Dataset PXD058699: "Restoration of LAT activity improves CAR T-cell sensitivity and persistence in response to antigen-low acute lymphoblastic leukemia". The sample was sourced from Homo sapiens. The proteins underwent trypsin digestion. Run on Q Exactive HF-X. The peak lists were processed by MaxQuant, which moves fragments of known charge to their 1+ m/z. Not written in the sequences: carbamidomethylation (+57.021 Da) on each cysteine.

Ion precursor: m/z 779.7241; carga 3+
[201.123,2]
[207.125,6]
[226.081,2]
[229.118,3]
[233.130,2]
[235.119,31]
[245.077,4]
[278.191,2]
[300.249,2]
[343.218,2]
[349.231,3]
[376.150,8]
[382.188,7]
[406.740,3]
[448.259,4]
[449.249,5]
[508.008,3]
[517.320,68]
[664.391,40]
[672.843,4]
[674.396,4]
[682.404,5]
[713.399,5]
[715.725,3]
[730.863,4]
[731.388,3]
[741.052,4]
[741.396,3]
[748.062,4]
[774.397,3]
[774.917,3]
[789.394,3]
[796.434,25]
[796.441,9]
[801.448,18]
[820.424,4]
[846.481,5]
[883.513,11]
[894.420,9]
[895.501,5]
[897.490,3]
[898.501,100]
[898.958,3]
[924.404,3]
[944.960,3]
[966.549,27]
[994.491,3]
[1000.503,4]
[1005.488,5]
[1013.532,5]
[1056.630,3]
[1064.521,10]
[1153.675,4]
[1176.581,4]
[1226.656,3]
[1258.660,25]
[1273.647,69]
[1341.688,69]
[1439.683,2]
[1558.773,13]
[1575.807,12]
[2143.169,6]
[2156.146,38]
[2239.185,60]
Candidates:
1. T[+79.9663]PR[+6.0201]PELNVAPYDPHFPAPAR[+6.0201]: 99%
Formula: C91[13C]12H154N29O31P; Precursor mass error: -0.0 ppm; Bond coverage: 11 of 19; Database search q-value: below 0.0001; Precursor neutral mass: 2336.150 Da
Assigned peaks: y3 349.231; y5 517.320; y6 664.391; y7 801.448; y8 898.501; y9 1013.532; y10 1176.581; y11 1273.647; y12^2 672.843; y19 2156.146; b7 894.420; b9 1064.521; b12 1439.683; b3-H3PO4 343.218; b6-H3PO4 682.404; b7-H3PO4 796.441; b8-H3PO4 895.501; b8-H3PO4^2 448.259; b9-H3PO4 966.549; b11-H3PO4 1226.656; b12-H3PO4 1341.688; b14-H3PO4 1575.807; PH-CO internal 207.125; PH internal 235.119; PYD internal 376.150; PHF internal 382.188